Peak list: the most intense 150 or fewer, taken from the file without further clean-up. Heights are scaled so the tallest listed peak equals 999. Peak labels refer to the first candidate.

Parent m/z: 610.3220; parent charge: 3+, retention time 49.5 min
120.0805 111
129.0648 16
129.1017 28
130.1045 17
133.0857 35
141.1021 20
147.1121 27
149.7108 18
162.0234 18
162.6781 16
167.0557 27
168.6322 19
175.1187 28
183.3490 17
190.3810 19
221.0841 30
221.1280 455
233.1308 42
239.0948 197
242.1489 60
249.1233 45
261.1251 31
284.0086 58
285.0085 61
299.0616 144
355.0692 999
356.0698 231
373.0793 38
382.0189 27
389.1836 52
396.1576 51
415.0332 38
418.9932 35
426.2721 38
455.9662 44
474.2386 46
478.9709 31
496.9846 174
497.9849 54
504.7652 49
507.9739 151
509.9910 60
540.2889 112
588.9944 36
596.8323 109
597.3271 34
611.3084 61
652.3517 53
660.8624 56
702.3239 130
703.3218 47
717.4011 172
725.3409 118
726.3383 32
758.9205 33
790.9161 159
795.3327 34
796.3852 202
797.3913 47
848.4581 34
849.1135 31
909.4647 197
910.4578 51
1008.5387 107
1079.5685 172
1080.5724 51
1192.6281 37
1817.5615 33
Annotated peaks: 175.1187: y1; 474.2386: y4; 725.3409: y6; 796.3852: y7; 909.4647: y8; 1008.5387: y9; 504.7652: y9²⁺; 1079.5685: y10; 540.2889: y10²⁺; 596.8323: y11²⁺; 660.8624: y12²⁺; 717.4011: y13²⁺; 790.9161: y14²⁺; 249.1233: b2; 396.1576: b3; 652.3517: y12-NH3²⁺; 758.9205: y14-CH4SO²⁺; 221.1280: a2; 233.1308: internal-M[+15.9949]I-CO; 242.1489: internal-IQ; 261.1251: internal-M[+15.9949]I; 389.1836: internal-M[+15.9949]IQ; 426.2721: internal-IQIA; 120.0805: imm. F; 726.3383: y6 M+1; 797.3913: y7 M+1; 1080.5724: y10 M+1
Proposed peptide: TFM[+15.9949]IQIAVLANHQNGR
Certainty: 99%
Modifications: oxidation on M3
Calculated monoisotopic mass: 1827.9414 Da
Precursor mass error: +1.5 ppm
Intensity explained: 45%
Protein's organism: Homo sapiens
Neutral mass: 1827.944 Da
Order not shown by the fragments: T1-F2, N11-H12, Q13-G15

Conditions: Sample organism: Homo sapiens. The proteins were cleaved with trypsin. Fragmentation: HCD.